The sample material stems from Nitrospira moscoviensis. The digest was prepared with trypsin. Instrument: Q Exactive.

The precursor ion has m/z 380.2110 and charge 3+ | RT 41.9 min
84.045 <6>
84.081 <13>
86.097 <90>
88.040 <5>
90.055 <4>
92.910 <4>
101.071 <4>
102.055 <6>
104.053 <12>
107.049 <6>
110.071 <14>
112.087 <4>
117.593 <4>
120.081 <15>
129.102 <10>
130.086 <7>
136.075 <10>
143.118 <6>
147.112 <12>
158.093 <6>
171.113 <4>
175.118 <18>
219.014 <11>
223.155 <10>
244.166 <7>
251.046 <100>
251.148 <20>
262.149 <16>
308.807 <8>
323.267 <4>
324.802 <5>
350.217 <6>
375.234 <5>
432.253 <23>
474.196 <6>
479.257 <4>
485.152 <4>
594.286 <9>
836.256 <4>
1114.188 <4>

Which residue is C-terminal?
R, that is, arginine.

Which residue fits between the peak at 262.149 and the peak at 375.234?
The gap comes to 113.085. The residue that fits is leucine or isoleucine (L/I), residue mass 113.084.

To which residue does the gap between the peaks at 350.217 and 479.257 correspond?
Peak-to-peak difference 129.040; matches glutamate (E), residue mass 129.043.

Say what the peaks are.
y1 +R at 175.118, y2 +S at 262.149, y3 +L at 375.234, y4 +G at 432.253, b2 +HL at 251.148, b3 +V at 350.217, b4 +E at 479.257, b5 +D at 594.286, y1-NH3 at 158.093, a2 at 223.155, internal LG-CO at 143.118, internal LG at 171.113, imm E-H2O at 84.045, imm L/I at 86.097, imm D at 88.040, imm E at 102.055, imm H at 110.071, imm R-NH3 at 112.087

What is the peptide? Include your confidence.
HLVEDLGLSR
Probability: 99%

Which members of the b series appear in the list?
b2, b3, b4 and b5.

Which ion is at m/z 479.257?
The peak at m/z 479.257 is assigned to b4, which represents the first 4 residues (HLVE), charge 1+.

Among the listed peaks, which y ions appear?
y1, y2, y3 and y4.

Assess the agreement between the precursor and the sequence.
The calculated m/z equals 380.2120; accordingly, the error equals -2.7 ppm.